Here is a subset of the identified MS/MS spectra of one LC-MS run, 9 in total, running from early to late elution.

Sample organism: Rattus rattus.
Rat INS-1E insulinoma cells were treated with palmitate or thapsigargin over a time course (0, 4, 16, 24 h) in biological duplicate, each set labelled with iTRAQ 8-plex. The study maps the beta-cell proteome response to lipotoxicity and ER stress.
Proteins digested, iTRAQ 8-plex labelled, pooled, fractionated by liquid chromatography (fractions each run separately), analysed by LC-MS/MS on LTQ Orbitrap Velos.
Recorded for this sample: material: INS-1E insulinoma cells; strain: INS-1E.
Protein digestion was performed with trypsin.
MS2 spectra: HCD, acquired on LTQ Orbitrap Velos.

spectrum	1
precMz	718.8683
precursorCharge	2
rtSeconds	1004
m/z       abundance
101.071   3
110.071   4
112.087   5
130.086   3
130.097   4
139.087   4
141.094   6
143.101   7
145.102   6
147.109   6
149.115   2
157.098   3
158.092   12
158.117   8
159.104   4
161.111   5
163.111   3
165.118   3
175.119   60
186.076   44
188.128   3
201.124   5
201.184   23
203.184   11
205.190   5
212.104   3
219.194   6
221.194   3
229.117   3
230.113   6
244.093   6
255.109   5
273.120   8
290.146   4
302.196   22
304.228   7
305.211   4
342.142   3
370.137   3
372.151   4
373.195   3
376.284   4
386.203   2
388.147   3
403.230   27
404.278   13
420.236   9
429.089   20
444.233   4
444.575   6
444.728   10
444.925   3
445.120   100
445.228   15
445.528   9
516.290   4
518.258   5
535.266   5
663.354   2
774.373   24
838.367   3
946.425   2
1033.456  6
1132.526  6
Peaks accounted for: 175.119 is y1 +R; 290.146 is y2 +D; 403.230 is y3 +L; 518.258 is y4 +D; 774.373 is y7 +GAQ; 946.425 is y9 +GD; 1033.456 is y10 +S; 404.278 is b1 +(itraq8)-V; 663.354 is b4 +SGD; 158.092 is y1-NH3; 273.120 is y2-NH3; 386.203 is y3-NH3; 376.284 is a1; 244.093 is internal DGA; 372.151 is internal DGAQ; 101.071 is Imm-Q; 112.087 is Imm-R-NH3; 305.211 is cleaved tag
Proposed peptide: (itraq8)-VSGDGAQDLDR (very high, 99%)
Mods: an iTRAQ 8-plex tag on the N-terminus | Theoretical neutral mass: 1435.7210 Da | Explained intensity: 32% | Cleavages seen: 7 of 10 | Order not shown by the fragments: G3-D4, G5-Q7

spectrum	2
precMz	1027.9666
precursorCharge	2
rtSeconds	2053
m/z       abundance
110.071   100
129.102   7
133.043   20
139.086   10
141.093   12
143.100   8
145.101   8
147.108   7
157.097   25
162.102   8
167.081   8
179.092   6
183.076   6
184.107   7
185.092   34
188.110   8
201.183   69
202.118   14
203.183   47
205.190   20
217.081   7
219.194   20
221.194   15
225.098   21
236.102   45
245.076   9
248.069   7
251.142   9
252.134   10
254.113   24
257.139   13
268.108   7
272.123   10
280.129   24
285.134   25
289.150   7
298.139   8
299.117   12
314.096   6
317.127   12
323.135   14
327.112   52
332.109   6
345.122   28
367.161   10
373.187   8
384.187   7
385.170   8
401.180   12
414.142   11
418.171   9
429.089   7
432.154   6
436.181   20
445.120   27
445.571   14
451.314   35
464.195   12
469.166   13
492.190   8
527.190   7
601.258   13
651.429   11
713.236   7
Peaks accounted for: 451.314 is y1 +K(itraq8); 651.429 is y3 +SL; 298.139 is b3 +(ac)-ASP; 385.170 is b4 +S; 183.076 is b2-H2O; 280.129 is b3-H2O; 367.161 is b4-H2O; 527.190 is b5-H2O; 110.071 is Imm-H; 133.043 is Imm-C(cam)
Proposed peptide: (ac)-ASPSC(cam)FHSEDEDSLK(itraq8) (high, 90%)
Mods: acetylation on the N-terminus, carbamidomethylation on C5 and an iTRAQ 8-plex tag on K15 | Theoretical neutral mass: 2053.9206 Da | Explained intensity: 22% | Cleavages seen: 4 of 14 | Order not shown by the fragments: A1-P3, C5-D12, S13-L14

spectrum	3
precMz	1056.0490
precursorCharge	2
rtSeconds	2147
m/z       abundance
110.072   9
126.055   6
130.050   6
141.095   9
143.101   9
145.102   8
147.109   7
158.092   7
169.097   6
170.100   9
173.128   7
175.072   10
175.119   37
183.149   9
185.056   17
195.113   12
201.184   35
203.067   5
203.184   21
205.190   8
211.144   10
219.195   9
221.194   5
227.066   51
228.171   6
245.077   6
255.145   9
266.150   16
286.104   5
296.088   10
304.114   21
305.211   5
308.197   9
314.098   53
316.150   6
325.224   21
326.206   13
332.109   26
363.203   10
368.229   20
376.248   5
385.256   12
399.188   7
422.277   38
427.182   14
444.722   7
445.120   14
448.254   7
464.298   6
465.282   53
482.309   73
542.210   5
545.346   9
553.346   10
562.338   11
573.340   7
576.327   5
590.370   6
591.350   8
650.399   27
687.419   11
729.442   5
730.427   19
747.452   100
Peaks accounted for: 175.119 is y1 +R; 385.256 is y3 +PL; 482.309 is y4 +P; 553.346 is y5 +A; 650.399 is y6 +P; 747.452 is y7 +P; 130.050 is b1 +(ac)-S; 245.077 is b2 +D; 332.109 is b3 +S; 158.092 is y1-NH3; 368.229 is y3-NH3; 464.298 is y4-H2O; 465.282 is y4-NH3; 730.427 is y7-NH3; 227.066 is b2-H2O; 314.098 is b3-H2O; 427.182 is b4-H2O; 542.210 is b5-H2O; 304.114 is a3; 169.097 is internal PA; 175.072 is internal DS-CO; 183.149 is internal PL-CO; 185.056 is internal DS-H2O; 195.113 is internal PP; 203.067 is internal DS; 211.144 is internal PL; 266.150 is internal PPA; 308.197 is internal PPL; 316.150 is internal DSL; 363.203 is internal PPAP; 573.340 is internal PPAPPL; 305.211 is cleaved tag
Proposed peptide: (ac)-SDSLDNEEK(itraq8)PPAPPLR (very high, 99%)
Mods: acetylation on the N-terminus and an iTRAQ 8-plex tag on K9 | Theoretical neutral mass: 2110.0849 Da | Explained intensity: 66% | Cleavages seen: 9 of 15 | Order not shown by the fragments: L4-K9, P14-L15

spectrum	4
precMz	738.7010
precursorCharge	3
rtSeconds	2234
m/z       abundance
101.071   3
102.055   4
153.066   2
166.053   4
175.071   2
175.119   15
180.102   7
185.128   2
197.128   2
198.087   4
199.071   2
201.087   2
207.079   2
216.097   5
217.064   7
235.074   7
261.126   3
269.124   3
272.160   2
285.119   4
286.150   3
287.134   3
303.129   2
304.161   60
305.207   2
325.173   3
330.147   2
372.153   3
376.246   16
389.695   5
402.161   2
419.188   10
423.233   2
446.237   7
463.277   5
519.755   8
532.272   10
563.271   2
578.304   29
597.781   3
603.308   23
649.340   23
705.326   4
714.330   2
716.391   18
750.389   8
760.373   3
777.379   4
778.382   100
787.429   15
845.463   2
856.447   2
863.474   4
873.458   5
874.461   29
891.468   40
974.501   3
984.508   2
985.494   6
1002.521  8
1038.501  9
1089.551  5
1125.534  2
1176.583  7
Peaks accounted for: 175.119 is y1 +R; 304.161 is y2 +E; 419.188 is y3 +D; 532.272 is y4 +L; 603.308 is y5 +A; 716.391 is y6 +L; 787.429 is y7 +A; 874.461 is y8 +S; 1002.521 is y9 +Q; 1089.551 is y10 +S; 1176.583 is y11 +S; 376.246 is b1 +(itraq8)-A; 463.277 is b2 +S; 578.304 is b3 +D; 649.340 is b4 +A; 778.382 is b5 +E; 891.468 is b6 +I; 1038.501 is b7 +M(ox); 1125.534 is b8 +S; 286.150 is y2-H2O; 287.134 is y2-NH3; 402.161 is y3-NH3; 856.447 is y8-H2O; 984.508 is y9-H2O; 985.494 is y9-NH3; 760.373 is b5-H2O; 873.458 is b6-H2O; 974.501 is b7-CH4SO; 750.389 is a5; 863.474 is a6; 175.071 is internal SS; 185.128 is internal AL; 198.087 is internal SQ-H2O; 201.087 is internal AE; 207.079 is internal M(ox)S-CO; 216.097 is internal SQ; 217.064 is internal M(ox)S-H2O; 235.074 is internal M(ox)S; 261.126 is internal IM(ox); 272.160 is internal SAL; 285.119 is internal SSQ-H2O; 303.129 is internal SSQ; 101.071 is Imm-Q; 102.055 is Imm-E; 305.207 is cleaved tag
Proposed peptide: (itraq8)-ASDAEIM(ox)SSQSALALDER (very high, 99%)
Mods: an iTRAQ 8-plex tag on the N-terminus and oxidation on M7 | Theoretical neutral mass: 2213.0788 Da | Explained intensity: 89% | Cleavages seen: 17 of 17 | Order not shown by the fragments: none

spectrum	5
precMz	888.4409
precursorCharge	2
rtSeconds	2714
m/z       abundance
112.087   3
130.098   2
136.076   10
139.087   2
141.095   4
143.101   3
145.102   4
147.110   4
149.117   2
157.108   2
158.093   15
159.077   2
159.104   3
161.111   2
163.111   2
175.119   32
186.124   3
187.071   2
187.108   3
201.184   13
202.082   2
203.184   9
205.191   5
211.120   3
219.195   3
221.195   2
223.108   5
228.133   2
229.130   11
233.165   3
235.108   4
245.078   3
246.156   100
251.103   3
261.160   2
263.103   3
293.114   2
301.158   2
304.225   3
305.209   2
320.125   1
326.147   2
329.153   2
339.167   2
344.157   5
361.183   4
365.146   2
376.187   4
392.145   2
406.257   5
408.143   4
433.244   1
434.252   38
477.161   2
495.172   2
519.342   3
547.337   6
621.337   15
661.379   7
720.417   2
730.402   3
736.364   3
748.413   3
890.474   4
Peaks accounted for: 175.119 is y1 +R; 246.156 is y2 +A; 361.183 is y3 +D; 621.337 is y5 +FL; 736.364 is y6 +D; 434.252 is b1 +(itraq8)-E; 547.337 is b2 +L; 661.379 is b3 +N; 748.413 is b4 +S; 157.108 is y1-H2O; 158.093 is y1-NH3; 229.130 is y2-NH3; 344.157 is y3-NH3; 730.402 is b4-H2O; 406.257 is a1; 519.342 is a2; 720.417 is a4; 159.077 is internal DA-CO; 187.071 is internal DA; 202.082 is internal NS; 223.108 is internal SY-CO; 228.133 is internal LN; 233.165 is internal FL-CO; 235.108 is internal DF-CO; 245.078 is internal ED; 251.103 is internal SY; 261.160 is internal FL; 263.103 is internal DF; 293.114 is internal YE; 365.146 is internal NSY; 376.187 is internal DFL; 392.145 is internal EDF; 408.143 is internal YED; 495.172 is internal SYED; 112.087 is Imm-R-NH3; 136.076 is Imm-Y; 305.209 is cleaved tag
Proposed peptide: (itraq8)-ELNSYEDFLDAR (very high, 99%)
Mods: an iTRAQ 8-plex tag on the N-terminus | Theoretical neutral mass: 1774.8680 Da | Explained intensity: 78% | Cleavages seen: 9 of 11 | Order not shown by the fragments: Y5-E6, F8-L9

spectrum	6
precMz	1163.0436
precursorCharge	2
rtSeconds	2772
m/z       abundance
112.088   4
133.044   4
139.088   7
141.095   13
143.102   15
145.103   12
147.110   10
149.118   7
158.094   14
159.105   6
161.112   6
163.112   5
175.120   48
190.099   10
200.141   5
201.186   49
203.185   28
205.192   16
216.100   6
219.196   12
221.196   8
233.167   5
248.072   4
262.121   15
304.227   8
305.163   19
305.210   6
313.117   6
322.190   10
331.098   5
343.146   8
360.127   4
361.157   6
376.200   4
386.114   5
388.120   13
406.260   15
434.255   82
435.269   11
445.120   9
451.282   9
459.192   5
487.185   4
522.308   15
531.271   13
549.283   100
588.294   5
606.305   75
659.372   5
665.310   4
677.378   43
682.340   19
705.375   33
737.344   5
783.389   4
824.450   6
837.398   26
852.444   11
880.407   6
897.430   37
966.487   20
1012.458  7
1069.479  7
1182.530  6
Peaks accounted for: 175.120 is y1 +R; 322.190 is y2 +F; 435.269 is y3 +L; 522.308 is y4 +S; 682.340 is y5 +C(cam); 783.389 is y6 +T; 897.430 is y7 +N; 1012.458 is y8 +D; 737.344 is y12^2; 434.255 is b1 +(itraq8)-E; 549.283 is b2 +D; 606.305 is b3 +G; 705.375 is b4 +V; 852.444 is b5 +F; 966.487 is b6 +N; 158.094 is y1-NH3; 305.163 is y2-NH3; 665.310 is y5-NH3; 880.407 is y7-NH3; 1182.530 is y10-CH4SO; 531.271 is b2-H2O; 588.294 is b3-H2O; 406.260 is a1; 677.378 is a4; 824.450 is a5; 216.100 is internal NT; 248.072 is internal C(cam)S; 262.121 is internal FN; 343.146 is internal C(cam)SL-H2O; 361.157 is internal C(cam)SL; 112.088 is Imm-R-NH3; 133.044 is Imm-C(cam); 305.210 is cleaved tag
Proposed peptide: (itraq8)-EDGVFNISM(ox)DNTC(cam)SLFR (very high, 99%)
Mods: an iTRAQ 8-plex tag on the N-terminus, oxidation on M9 and carbamidomethylation on C13 | Theoretical neutral mass: 2324.0720 Da | Explained intensity: 67% | Cleavages seen: 14 of 16 | Order not shown by the fragments: I7-M9

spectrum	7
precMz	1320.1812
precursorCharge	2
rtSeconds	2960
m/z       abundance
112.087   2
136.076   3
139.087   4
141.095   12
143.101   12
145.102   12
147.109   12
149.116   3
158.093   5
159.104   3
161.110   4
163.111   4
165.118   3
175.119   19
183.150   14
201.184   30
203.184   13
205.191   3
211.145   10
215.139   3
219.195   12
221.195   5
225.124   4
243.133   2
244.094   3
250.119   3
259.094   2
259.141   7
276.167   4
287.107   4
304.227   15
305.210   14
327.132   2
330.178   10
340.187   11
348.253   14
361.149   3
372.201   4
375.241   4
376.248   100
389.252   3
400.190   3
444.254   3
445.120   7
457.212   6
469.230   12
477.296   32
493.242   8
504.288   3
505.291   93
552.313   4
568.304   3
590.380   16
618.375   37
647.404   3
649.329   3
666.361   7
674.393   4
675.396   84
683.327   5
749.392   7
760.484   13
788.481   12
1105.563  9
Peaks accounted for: 175.119 is y1 +R; 276.167 is y2 +T; 389.252 is y3 +L; 552.313 is y4 +Y; 666.361 is y5 +N; 376.248 is b1 +(itraq8)-A; 505.291 is b2 +E; 618.375 is b3 +L; 675.396 is b4 +G; 788.481 is b5 +I; 158.093 is y1-NH3; 259.141 is y2-NH3; 649.329 is y5-NH3; 749.392 is y6-CH4SO; 1105.563 is y9-CH4SO; 683.327 is y11-H2O^2; 348.253 is a1; 477.296 is a2; 590.380 is a3; 647.404 is a4; 760.484 is a5; 183.150 is internal IP-CO; 211.145 is internal IP; 215.139 is internal LT; 225.124 is internal EL-H2O; 243.133 is internal EL; 244.094 is internal NE; 259.094 is internal EE; 340.187 is internal PLE; 469.230 is internal PLEE; 568.304 is internal PLEEV; 112.087 is Imm-R-NH3; 136.076 is Imm-Y; 305.210 is cleaved tag
Proposed peptide: (itraq8)-AELGIPLEEVDLNEM(ox)NYLTR (very high, 99%)
Mods: an iTRAQ 8-plex tag on the N-terminus and oxidation on M15 | Theoretical neutral mass: 2638.3467 Da | Explained intensity: 72% | Cleavages seen: 10 of 19 | Order not shown by the fragments: P6-M15

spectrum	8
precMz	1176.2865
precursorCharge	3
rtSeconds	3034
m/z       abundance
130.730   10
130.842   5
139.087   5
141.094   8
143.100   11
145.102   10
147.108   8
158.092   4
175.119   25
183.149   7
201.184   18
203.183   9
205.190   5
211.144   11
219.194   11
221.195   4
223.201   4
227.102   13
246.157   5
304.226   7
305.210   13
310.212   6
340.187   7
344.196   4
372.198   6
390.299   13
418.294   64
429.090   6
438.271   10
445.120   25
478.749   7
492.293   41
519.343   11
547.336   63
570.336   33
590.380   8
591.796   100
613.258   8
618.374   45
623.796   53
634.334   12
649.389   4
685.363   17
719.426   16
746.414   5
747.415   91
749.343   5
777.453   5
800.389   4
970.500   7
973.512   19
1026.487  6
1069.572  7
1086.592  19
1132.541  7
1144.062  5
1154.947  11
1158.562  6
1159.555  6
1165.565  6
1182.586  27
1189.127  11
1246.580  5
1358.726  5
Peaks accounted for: 175.119 is y1 +R; 246.157 is y2 +A; 634.334 is y6; 1246.580 is y11; 623.796 is y11^2; 970.500 is y26^3; 418.294 is b1 +(itraq8)-L; 547.336 is b2 +E; 618.374 is b3 +A; 747.415 is b4 +E; 973.512 is b6 +PE; 1086.592 is b7 +L; 158.092 is y1-NH3; 570.336 is y6-CH4SO; 685.363 is y7-CH4SO; 800.389 is y8-CH4SO; 1182.586 is y11-CH4SO; 591.796 is y11-CH4SO^2; 390.299 is a1; 519.343 is a2; 590.380 is a3; 719.426 is a4; 1154.947 is parent-CH4SO^3; 183.149 is internal LP-CO; 211.144 is internal LP; 227.102 is internal EP; 310.212 is internal PLV; 340.187 is internal PEL; 344.196 is internal PVF; 438.271 is internal PLVQ; 613.258 is internal PERDD; 649.389 is internal PELPLV; 305.210 is cleaved tag
Proposed peptide: (itraq8)-LEAEPELPLVQPVFVTVDPERDDVAAM(ox)AR (high, 90%)
Mods: an iTRAQ 8-plex tag on the N-terminus and oxidation on M27 | Theoretical neutral mass: 3525.8332 Da | Explained intensity: 73% | Cleavages seen: 10 of 28 | Order not shown by the fragments: P5-E6, P8-D18, P19-D23, V24-M27

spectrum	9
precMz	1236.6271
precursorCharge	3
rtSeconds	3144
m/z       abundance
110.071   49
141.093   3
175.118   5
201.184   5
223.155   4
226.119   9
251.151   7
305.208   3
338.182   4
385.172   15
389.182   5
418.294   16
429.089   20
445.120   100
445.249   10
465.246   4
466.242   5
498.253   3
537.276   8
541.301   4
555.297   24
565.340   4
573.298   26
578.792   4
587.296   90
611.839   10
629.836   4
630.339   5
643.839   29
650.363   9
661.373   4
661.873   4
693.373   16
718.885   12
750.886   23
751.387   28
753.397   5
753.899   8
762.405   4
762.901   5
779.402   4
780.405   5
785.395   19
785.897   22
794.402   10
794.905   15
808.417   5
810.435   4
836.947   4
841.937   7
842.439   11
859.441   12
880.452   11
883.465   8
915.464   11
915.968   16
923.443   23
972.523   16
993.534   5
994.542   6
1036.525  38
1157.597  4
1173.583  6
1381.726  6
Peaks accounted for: 175.118 is y1 +R; 338.182 is y2 +Y; 466.242 is y3 +Q; 537.276 is y4 +A; 650.363 is y5 +L; 779.402 is y6 +E; 880.452 is y7 +T; 993.534 is y8 +L; 418.294 is b1 +(itraq8)-L; 808.417 is b4 +M(ox)QD; 923.443 is b5 +D; 1036.525 is b6 +L; 1173.583 is b7 +H; 587.296 is b7^2; 643.839 is b8^2 +I; 750.886 is b10^2 +VD; 794.402 is b11^2 +S; 915.464 is b13^2 +LE; 859.441 is b5-CH4SO; 972.523 is b6-CH4SO; 785.395 is b11-H2O^2; 785.897 is b11-NH3^2; 841.937 is b12-H2O^2; 842.439 is b12-NH3^2; 223.155 is internal LH-CO; 226.119 is internal PQ; 251.151 is internal LH; 385.172 is internal PTAD; 389.182 is internal PQY; 465.246 is internal HIVD; 110.071 is Imm-H; 305.208 is cleaved tag; 751.387 is b10^2 isotope; 794.905 is b11^2 isotope; 915.968 is b13^2 isotope; 994.542 is y8 isotope
Proposed peptide: (itraq8)-LM(ox)QDDLHIVDSLELPTADPQYLTELAQYR (very high, 99%)
Mods: an iTRAQ 8-plex tag on the N-terminus and oxidation on M2 | Theoretical neutral mass: 3706.8707 Da | Explained intensity: 64% | Cleavages seen: 17 of 28 | Order not shown by the fragments: M2-D4, V9-D10, L12-E13, L14-Y21